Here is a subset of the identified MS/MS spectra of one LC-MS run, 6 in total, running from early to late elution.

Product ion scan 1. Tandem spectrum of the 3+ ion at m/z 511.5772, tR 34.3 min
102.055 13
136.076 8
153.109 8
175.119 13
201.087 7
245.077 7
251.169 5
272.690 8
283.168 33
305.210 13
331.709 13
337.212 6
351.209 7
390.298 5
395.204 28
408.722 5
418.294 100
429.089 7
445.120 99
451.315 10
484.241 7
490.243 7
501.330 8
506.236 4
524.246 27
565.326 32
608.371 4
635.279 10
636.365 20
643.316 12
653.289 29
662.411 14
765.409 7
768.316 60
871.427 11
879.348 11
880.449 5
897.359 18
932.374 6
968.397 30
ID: [+304.2054]-LM[+15.9949]AEDEEGYR (confidence 0.99)
Matched peaks: 102.06 E immonium; 136.08 Y immonium; 175.12 y1; 201.09 int. AE; 245.08 int. ED; 305.21 tag ion; 390.30 a1; 395.20 y3; 418.29 b1; 490.24 parent-64(3+); 501.33 b2-64; 506.24 y4-18; 524.25 y4; 565.33 b2; 608.37 a3; 635.28 y5-18; 636.37 b3; 653.29 y5; 765.41 b4; 768.32 y6; 879.35 y7-18; 897.36 y7; 968.40 y8

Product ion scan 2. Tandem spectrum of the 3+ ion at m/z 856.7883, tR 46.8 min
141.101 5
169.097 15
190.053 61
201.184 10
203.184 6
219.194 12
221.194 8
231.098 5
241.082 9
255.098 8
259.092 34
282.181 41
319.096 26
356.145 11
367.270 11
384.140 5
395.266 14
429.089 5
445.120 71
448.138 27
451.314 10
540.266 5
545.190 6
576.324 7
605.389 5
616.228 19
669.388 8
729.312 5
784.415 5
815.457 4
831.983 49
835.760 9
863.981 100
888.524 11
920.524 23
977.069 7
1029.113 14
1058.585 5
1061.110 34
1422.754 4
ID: [+42.0106]-M[+15.9949]EEPALLPGENIK[+304.2054]DM[+15.9949]AK[+304.2054] (confidence 0.99)
Matched peaks: 141.10 int. PA-28; 169.10 int. PA; 190.05 b1; 231.10 int. EE-28; 241.08 int. EE-18; 255.10 b2-64; 259.09 int. EE; 282.18 int. PAL; 319.10 b2; 356.15 int. EEP; 384.14 b3-64; 395.27 int. PALL; 448.14 b3; 451.31 y1; 545.19 b4; 605.39 y3-64; 616.23 b5; 669.39 y3; 729.31 b6; 784.42 y4; 815.46 y9(2+); 831.98 y10-64(2+); 863.98 y10(2+); 888.52 y11-64(2+); 920.52 y11(2+); 977.07 y12(2+); 1029.11 y14-64(2+); 1061.11 y14(2+)

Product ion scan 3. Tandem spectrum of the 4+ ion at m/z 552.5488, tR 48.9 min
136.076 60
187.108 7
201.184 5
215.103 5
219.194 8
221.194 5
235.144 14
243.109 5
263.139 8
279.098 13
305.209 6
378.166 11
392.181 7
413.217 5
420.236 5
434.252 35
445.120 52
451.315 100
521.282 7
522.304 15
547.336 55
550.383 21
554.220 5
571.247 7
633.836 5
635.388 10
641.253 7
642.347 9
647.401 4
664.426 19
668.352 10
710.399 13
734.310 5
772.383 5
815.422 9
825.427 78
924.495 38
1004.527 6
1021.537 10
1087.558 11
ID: [+304.2054]-ELYDVYVDNQNVK[+304.2054] (confidence 0.99)
Matched peaks: 136.08 Y immonium; 187.11 int. DV-28; 215.10 int. DV; 235.14 int. VY-28; 243.11 int. NQ; 263.14 int. VY; 279.10 int. YD; 305.21 tag ion; 378.17 int. YDV; 392.18 int. LYD; 434.25 b1; 451.32 y1; 547.34 b2; 550.38 y2; 633.84 y8-17(2+); 642.35 y8(2+); 647.40 y3-17; 664.43 y3; 710.40 b3; 825.43 b4; 924.50 b5; 1004.53 y6-17; 1087.56 b6

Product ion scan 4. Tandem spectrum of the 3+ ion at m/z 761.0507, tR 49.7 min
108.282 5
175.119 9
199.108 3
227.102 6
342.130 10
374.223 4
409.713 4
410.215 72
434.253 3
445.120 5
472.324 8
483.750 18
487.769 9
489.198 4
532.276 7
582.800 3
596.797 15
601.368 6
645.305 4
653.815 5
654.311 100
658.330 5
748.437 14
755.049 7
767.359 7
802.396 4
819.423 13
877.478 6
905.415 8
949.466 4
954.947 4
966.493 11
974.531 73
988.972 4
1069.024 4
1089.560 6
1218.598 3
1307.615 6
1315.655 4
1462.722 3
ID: [+304.2054]-ERNDFPEDPEFEVVVR (confidence 0.99)
Matched peaks: 175.12 y1; 199.11 int. PE-28; 227.10 int. PE; 342.13 int. PED; 410.22 b4(2+); 434.25 b1; 472.32 y4; 483.75 b5(2+); 487.77 y8(2+); 489.20 int. DFPE; 532.28 b6(2+); 596.80 b7(2+); 601.37 y5; 645.31 b8-18(2+); 654.31 b8(2+); 658.33 y11(2+); 748.44 y6; 755.05 parent-18(3+); 767.36 b10(2+); 802.40 b4-17; 819.42 b4; 877.48 y7; 905.42 b12(2+); 949.47 b5-17; 954.95 b13(2+); 966.49 b5; 974.53 y8; 1089.56 y9; 1218.60 y10; 1307.62 b8; 1315.66 y11; 1462.72 y12

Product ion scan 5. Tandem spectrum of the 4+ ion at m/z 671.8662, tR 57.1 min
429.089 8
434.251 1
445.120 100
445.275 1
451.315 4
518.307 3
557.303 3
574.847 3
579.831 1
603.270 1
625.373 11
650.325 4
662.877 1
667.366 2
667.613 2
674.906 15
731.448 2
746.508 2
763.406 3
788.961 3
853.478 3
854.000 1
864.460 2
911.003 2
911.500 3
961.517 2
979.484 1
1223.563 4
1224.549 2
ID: [+304.2054]-ESELTDEDIVTILERGEK[+304.2054] (confidence 0.99)
Matched peaks: 434.25 b1; 451.32 y1; 518.31 y6(2+); 574.85 y7(2+); 625.37 y8(2+); 650.33 b3; 667.37 parent-18(4+); 667.61 parent-17(4+); 674.91 y9(2+); 731.45 y10(2+); 763.41 b4; 788.96 y11(2+); 853.48 y12(2+); 864.46 b5; 911.00 y13(2+); 911.50 y13(2+)+i; 961.52 y14(2+); 979.48 b6; 1223.56 b8; 1224.55 b8+i

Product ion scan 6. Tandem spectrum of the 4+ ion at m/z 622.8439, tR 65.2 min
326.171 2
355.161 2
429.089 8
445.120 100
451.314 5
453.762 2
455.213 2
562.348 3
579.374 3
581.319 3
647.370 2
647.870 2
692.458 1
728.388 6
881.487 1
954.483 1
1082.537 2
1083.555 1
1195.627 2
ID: [+304.2054]-FEFPEQLPLDEFLQK[+304.2054] (confidence 0.99)
Matched peaks: 451.31 y1; 562.35 y2-17; 579.37 y2; 581.32 b2; 647.37 y8(2+); 647.87 y8(2+)+i; 692.46 y3; 728.39 b3; 954.48 b5; 1082.54 b6; 1083.56 b6+i; 1195.63 b7

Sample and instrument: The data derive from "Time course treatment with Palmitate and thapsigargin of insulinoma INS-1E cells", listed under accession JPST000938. organism=Rattus rattus. Experimental condition: material: INS-1E insulinoma cells; strain: INS-1E. Cleavage enzyme: trypsin. Run on LTQ Orbitrap Velos, fragmented with HCD.